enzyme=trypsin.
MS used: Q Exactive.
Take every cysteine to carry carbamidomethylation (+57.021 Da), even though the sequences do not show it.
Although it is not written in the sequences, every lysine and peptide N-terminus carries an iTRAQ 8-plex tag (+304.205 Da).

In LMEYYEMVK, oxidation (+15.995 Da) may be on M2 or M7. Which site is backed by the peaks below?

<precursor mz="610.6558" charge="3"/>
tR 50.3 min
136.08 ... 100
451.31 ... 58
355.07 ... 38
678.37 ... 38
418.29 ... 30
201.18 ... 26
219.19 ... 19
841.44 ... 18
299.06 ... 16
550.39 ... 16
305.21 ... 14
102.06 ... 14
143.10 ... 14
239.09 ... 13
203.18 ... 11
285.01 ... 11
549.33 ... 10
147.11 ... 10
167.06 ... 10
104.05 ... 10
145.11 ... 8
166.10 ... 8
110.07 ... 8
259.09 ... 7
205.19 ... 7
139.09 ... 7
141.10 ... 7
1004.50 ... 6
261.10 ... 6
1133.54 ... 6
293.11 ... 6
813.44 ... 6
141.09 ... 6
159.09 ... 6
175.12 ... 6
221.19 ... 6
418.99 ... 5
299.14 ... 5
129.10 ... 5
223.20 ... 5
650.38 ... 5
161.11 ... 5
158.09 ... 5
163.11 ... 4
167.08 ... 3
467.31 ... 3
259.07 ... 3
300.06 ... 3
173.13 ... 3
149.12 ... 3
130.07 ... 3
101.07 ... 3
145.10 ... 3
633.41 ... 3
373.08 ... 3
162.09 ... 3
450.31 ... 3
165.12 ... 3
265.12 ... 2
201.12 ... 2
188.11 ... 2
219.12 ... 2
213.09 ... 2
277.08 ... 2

Localized to M7: LMEYYEM[+15.9949]VK. Take b2 at 549.33, b3 at 678.37 and b4 at 841.44: this evidence fits M7 and not M2.

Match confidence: almost certain, 99%
Identified fragments: [(102.06, "immonium E"), (104.05, "immonium M"), (136.08, "immonium Y"), (259.07, "int EM[+15.9949]-H2O"), (265.12, "int EY-CO"), (277.08, "int EM[+15.9949]"), (293.11, "int EY"), (305.21, "cleaved tag"), (418.29, "b1"), (451.31, "y1"), (549.33, "b2"), (633.41, "y3-CH4SO"), (650.38, "a3"), (678.37, "b3"), (813.44, "a4"), (841.44, "b4"), (1004.50, "b5"), (1133.54, "b6")]